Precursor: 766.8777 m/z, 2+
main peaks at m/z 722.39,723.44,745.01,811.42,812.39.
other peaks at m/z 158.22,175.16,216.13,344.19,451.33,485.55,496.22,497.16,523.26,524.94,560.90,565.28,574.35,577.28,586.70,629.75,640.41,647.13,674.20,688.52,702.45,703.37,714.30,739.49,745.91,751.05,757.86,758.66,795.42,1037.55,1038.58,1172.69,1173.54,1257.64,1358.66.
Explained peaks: 175.16 y(1) | 496.22 y(4) | 722.39 y(6) | 216.13 b(2) | 344.19 b(3) | 811.42 b(7) | 1037.55 b(9) | 1257.64 b(11) | 1358.66 b(12) | 158.22 y(1)-NH3 | 523.26 b(5)-NH3 | 1172.69 y(10)-NH3 or a(10) | 757.86 parent-H2O++ | 497.16 y(4) isotope | 723.44 y(6) isotope | 812.39 b(7) isotope | 1038.58 b(9) isotope
Sequence: (cam)-TGQPVRDPEYGTR 0.55

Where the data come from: Species: Methylorubrum extorquens PA1. Experimental condition: strain: PA1; material: bacterial cells. Protein cleavage by trypsin. Instrument: Orbitrap Fusion (fragmentation by HCD). Low-resolution MS/MS; allow 0.5 m/z on fragment masses.